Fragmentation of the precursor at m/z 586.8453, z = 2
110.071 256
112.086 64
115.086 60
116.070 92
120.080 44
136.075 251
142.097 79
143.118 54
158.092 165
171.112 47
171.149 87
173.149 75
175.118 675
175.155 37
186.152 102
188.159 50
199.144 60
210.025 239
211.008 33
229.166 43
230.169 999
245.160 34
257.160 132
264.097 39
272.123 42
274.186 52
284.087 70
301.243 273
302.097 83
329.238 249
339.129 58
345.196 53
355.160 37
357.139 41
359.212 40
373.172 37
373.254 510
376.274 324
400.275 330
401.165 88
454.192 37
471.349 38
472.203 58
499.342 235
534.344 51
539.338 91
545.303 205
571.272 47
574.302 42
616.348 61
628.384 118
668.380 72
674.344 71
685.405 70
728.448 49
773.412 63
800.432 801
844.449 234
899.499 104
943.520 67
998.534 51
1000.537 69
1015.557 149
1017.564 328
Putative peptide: [TMT6plex]-VAVQ[Deamidated]GDVVR [99%]
PTMs: a TMT 6/10/11-plex tag on the N-terminus and deamidation on Q4
Elemental formula: C48[13C]4H90N13[15N]O16
Monoisotopic mass: 1171.6764 Da
Precursor mass error: -0.3 ppm
Cleavages seen: 8 of 8
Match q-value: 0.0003
Source protein: Bifunctional glutamate/proline--tRNA ligase (EPRS1, P07814)
Residues: 757-765
Annotation:
m/z 175.118: y(1)
m/z 274.186: y(2)
m/z 373.254: y(3)
m/z 545.303: y(5)
m/z 674.344: y(6)
m/z 773.412: y(7)
m/z 844.449: y(8)
m/z 329.238: b(1)
m/z 400.275: b(2)
m/z 499.342: b(3)
m/z 628.384: b(4)
m/z 685.405: b(5)
m/z 800.432: b(6)
m/z 899.499: b(7)
m/z 158.092: y(1)-NH3
m/z 257.160: y(2)-NH3
m/z 668.380: b(5)-NH3
m/z 301.243: a(1)
m/z 471.349: a(3)
m/z 143.118: int AV-CO
m/z 171.112: int AV
m/z 171.149: int VV-CO
m/z 199.144: int VV
m/z 272.123: int GDV
m/z 302.097: int Q[Deamidated]GD
m/z 401.165: int VQ[Deamidated]GD
m/z 112.086: imm R-NH3
m/z 230.169: intact tag

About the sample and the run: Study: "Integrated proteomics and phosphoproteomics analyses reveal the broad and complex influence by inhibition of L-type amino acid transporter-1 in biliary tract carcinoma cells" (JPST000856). Sample source (organism): Homo sapiens. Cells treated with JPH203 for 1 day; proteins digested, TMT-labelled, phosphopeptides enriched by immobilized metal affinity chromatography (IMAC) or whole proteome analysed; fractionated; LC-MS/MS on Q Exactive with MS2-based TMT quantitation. Sample details: strain: HuCCT1; material: biliary tract cancer cells; extract: whole proteome. Proteins were cut into peptides with trypsin. Spectra from Q Exactive.